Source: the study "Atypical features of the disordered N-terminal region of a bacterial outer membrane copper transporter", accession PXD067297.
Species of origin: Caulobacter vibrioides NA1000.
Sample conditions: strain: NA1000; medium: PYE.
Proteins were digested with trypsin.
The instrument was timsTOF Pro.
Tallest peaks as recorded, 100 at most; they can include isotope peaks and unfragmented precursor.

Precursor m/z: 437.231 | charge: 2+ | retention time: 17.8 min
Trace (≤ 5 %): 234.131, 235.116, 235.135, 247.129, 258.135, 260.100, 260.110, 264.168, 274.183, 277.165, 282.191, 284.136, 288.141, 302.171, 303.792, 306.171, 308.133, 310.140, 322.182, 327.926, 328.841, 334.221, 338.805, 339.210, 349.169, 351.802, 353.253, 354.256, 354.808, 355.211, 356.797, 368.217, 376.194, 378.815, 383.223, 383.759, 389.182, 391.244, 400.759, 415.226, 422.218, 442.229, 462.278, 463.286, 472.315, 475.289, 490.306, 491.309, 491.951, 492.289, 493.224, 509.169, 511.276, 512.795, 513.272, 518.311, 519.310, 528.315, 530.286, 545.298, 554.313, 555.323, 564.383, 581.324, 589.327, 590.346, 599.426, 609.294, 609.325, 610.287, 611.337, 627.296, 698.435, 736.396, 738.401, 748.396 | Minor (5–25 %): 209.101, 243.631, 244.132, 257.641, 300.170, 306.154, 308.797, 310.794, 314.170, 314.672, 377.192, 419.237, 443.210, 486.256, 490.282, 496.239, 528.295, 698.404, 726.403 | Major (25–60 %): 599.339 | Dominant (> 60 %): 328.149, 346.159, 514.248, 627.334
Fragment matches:
m/z 247.129: y2
m/z 314.170: b3
m/z 443.210: b4
m/z 514.248: b5
m/z 627.334: b6
m/z 726.403: b7
m/z 496.239: b5-H2O
m/z 609.325: b6-H2O
m/z 486.256: a5
m/z 599.339: a6
m/z 698.404: a7
Peptide: AELEAIVE
Reliability: 0.85
Elemental formula: C38H64N8O15
Theoretical neutral mass: 872.4491 Da
Cleavages seen: 5 of 7
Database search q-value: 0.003
Species: Caulobacter vibrioides
Order taken from the database: A1-L3